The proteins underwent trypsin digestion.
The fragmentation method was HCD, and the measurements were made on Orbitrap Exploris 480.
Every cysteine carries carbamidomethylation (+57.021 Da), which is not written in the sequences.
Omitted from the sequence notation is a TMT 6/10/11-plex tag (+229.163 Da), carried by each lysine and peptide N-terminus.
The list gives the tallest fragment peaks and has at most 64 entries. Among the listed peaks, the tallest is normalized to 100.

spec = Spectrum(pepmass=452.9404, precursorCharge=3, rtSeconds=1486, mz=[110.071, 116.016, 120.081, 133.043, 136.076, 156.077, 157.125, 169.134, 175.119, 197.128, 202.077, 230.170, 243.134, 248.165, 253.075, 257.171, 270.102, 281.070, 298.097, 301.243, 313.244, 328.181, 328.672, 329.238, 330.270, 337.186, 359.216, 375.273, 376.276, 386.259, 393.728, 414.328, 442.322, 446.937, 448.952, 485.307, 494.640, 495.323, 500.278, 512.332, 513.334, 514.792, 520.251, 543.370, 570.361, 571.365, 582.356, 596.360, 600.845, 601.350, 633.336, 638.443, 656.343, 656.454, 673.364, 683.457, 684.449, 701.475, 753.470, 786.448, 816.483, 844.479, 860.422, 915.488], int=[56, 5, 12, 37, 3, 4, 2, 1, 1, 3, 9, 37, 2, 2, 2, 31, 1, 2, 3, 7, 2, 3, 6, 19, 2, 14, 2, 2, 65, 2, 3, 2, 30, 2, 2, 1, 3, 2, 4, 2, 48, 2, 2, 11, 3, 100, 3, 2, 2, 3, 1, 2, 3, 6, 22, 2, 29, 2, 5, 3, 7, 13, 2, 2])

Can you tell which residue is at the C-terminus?
K, lysine.

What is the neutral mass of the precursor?
Take the m/z, subtract 1.00728, multiply what remains by 3, and you get 1355.799 Da.

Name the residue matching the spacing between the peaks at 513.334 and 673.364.
The interval measures 160.030 and matches cysteine (C) with carbamidomethylation, residue mass 160.031.

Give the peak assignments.
m/z 110.071: Imm-H
m/z 133.043: Imm-C(cam)
m/z 230.170: cleaved tag
m/z 243.134: IE internal
m/z 257.171: y2^2
m/z 270.102: CH-CO internal
m/z 298.097: CH internal
m/z 301.243: a1
m/z 328.672: y3-NH3^2
m/z 329.238: b1
m/z 337.186: y3^2
m/z 376.276: y1
m/z 393.728: y4^2
m/z 414.328: a2
m/z 442.322: b2
m/z 446.937: p-H2O^3
m/z 495.323: y2-H2O
m/z 513.334: y2
m/z 514.792: y6^2
m/z 543.370: a3
m/z 571.365: b3
m/z 656.343: y3-NH3
m/z 656.454: a4
m/z 673.364: y3
m/z 684.449: b4
m/z 786.448: y4
m/z 816.483: a5
m/z 844.479: b5
m/z 915.488: y5

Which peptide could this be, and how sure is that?
VIEICHK
ID confidence: 0.99